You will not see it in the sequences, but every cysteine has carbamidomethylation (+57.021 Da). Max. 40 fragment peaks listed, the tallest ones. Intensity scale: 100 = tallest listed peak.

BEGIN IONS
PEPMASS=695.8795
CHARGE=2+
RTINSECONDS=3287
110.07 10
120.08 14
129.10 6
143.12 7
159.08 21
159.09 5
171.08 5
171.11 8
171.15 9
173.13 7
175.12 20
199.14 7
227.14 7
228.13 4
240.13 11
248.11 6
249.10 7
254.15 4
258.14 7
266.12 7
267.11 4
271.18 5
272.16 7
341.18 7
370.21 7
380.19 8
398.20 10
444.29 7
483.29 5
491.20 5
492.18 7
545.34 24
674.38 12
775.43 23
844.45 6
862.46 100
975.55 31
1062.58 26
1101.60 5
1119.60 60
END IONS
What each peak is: y1 at 175.12, y4 at 444.29, y5 at 545.34, y6 at 674.38, y7 at 775.43, y8 at 862.46, y9 at 975.55, y10 at 1062.58, y11 at 1119.60, b2 at 159.08, b3 at 272.16, y2-17 at 271.18, y8-18 at 844.45, y11-18 at 1101.60, b3-18 at 254.15, b5-18 at 398.20, internal GL-28 at 143.12, internal GL at 171.11, internal GLG at 228.13, internal LGS-18 at 240.13, internal LGS at 258.14
Best hit: TGLGSISTETGVLR, probability 0.70; TGIGSISTETGVLR, probability 0.30
Precursor neutral mass: 1389.744 Da

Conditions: Proteins were subjected to digestion with trypsin. Acquired on Q Exactive with HCD.